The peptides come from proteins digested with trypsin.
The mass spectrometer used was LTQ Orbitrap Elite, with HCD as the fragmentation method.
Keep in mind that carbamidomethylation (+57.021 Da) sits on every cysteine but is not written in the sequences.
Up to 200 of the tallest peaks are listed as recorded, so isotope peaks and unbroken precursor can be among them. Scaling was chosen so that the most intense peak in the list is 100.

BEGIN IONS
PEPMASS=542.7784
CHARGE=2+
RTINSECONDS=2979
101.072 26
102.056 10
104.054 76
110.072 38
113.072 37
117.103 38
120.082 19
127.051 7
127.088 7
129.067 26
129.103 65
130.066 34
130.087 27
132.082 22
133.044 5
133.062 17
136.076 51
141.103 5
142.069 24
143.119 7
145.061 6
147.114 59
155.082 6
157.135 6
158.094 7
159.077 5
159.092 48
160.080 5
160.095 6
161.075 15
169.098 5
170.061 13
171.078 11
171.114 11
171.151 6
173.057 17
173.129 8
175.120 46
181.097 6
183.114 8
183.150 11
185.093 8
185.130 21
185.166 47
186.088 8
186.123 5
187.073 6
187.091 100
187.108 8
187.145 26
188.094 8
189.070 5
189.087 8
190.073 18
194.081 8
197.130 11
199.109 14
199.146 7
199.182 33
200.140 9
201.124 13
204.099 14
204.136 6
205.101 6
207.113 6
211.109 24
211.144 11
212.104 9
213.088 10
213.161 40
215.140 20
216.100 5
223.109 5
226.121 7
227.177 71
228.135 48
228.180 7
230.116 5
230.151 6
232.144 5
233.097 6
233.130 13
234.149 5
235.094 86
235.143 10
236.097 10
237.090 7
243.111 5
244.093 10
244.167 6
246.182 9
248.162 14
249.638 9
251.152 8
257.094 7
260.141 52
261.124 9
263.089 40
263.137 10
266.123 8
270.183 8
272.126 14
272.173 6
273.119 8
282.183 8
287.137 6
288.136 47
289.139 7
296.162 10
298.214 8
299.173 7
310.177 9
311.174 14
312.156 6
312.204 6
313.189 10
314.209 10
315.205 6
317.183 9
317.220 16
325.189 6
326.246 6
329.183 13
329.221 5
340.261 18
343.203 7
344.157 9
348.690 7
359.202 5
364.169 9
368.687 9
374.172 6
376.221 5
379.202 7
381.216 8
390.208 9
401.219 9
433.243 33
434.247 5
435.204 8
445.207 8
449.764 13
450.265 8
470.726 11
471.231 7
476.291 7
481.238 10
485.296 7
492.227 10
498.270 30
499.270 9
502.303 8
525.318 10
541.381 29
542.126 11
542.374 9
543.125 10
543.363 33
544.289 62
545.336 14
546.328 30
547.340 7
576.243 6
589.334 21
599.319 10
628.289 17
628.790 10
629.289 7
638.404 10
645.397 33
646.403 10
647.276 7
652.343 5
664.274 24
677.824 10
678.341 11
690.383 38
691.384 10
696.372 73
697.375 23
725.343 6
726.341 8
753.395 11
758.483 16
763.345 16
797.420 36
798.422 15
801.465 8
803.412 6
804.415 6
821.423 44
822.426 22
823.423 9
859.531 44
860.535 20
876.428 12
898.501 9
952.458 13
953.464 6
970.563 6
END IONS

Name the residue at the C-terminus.
R = arginine.

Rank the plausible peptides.
TWTPTPPER
Estimated confidence: 99%
Alternative assignments: none close

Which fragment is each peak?
y1 at 175.120; y3 at 401.219; y4 at 498.270; y4^2 at 249.638; y5 at 599.319; y6 at 696.372; y6^2 at 348.690; y7 at 797.420; b2 at 288.136; y1-NH3 at 158.094; y2-NH3 at 287.137; y7-H2O^2 at 390.208; a2 at 260.141; Imm-E at 102.056; Imm-W at 159.092; Imm-W iso1 at 160.095; b2 iso1 at 289.139; y4 iso1 at 499.270; y6 iso1 at 697.375; y7 iso1 at 798.422

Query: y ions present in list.
y1, y3, y4, y5, y6 and y7.

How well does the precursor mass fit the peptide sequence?
With a calculated m/z of 542.7747, the error comes to +6.8 ppm.

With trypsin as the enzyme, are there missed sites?
None.